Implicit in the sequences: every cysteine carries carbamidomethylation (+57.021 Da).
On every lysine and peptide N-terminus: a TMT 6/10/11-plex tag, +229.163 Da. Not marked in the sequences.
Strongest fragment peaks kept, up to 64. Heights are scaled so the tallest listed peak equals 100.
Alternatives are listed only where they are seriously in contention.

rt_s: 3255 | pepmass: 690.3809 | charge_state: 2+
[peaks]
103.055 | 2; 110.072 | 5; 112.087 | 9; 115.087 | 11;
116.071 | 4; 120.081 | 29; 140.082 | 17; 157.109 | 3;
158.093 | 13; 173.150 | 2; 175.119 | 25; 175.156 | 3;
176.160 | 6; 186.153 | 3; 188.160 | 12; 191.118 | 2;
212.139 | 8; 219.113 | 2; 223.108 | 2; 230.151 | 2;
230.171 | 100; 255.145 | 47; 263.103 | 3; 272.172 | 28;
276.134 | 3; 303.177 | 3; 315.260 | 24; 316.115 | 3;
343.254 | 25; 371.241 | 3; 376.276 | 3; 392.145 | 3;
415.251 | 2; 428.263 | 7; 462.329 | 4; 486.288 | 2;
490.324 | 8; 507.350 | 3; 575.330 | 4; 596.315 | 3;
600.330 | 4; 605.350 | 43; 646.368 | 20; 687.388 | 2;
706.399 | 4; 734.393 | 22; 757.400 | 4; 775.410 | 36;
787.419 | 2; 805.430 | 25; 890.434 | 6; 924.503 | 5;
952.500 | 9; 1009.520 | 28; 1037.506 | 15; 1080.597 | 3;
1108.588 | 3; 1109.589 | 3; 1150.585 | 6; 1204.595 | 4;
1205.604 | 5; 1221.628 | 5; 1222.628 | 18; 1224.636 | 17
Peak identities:
* 175.119 = y(1) +R
* 272.172 = y(2) +P
* 371.241 = y(3) +V
* 428.263 = y(4) +G
* 575.330 = y(5) +F
* 646.368 = y(6) +A
* 775.410 = y(7) +Q[Deamidated]
* 890.434 = y(8) +D
* 1037.506 = y(9) +F
* 343.254 = b(1) +L
* 490.324 = b(2) +F
* 605.350 = b(3) +D
* 734.393 = b(4) +Q[Deamidated]
* 805.430 = b(5) +A
* 952.500 = b(6) +F
* 1009.520 = b(7) +G
* 1108.588 = b(8) +V
* 157.109 = y(1)-18
* 158.093 = y(1)-17
* 255.145 = y(2)-17
* 787.419 = b(5)-18
* 315.260 = a(1)
* 462.329 = a(2)
* 706.399 = a(4)
* 924.503 = a(6)
* 1080.597 = a(8)
* 191.118 = internal AF-28
* 219.113 = internal AF
* 263.103 = internal FD
* 276.134 = internal AFG
* 316.115 = internal DQ[Deamidated]A
* 392.145 = internal FDQ[Deamidated]
* 112.087 = immonium R-17
* 120.081 = immonium F
* 230.171 = intact tag
* 1109.589 = b(8)+i
Peptide: LFDQ[Deamidated]AFGVPR - secure
Modifications: deamidation on Q4
Elemental formula: C62[13C]4H99N14[15N]O17
Calculated monoisotopic mass: 1378.7448 Da
Precursor mass error: +1.8 ppm
Intensity explained: 78%
Backbone bonds with an ion: 9 of 9
Protein: Heat shock protein beta-1 (Hspb1, P14602)
Organism: Mus musculus
Precursor neutral mass: 1378.747 Da
Residues the ladder does not order: none

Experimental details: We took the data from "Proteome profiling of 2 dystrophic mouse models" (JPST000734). Source species: Mus musculus. The protein sample was treated with trypsin for digestion. The mass spectrometer used was Q Exactive, with HCD as the fragmentation method.